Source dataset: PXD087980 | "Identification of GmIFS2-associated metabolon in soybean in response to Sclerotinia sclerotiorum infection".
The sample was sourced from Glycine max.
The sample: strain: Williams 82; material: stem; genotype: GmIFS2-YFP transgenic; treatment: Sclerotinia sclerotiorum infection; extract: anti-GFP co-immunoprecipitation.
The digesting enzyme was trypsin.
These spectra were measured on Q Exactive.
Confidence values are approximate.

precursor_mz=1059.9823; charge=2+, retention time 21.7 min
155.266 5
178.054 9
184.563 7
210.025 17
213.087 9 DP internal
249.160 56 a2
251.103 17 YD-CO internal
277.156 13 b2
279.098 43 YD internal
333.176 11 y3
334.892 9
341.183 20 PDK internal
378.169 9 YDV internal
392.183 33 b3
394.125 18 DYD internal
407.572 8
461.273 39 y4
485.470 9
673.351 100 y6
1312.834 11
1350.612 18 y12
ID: IYDYDVYNDLGDPDKGEK
Confidence: 0.90
Modified residues: none
Chemical formula: C94H135N21O35
Explained intensity: 84%
Residues the ladder does not order: I1-Y2, Y4-V6, Y7-D12, P13-D14, G16-K18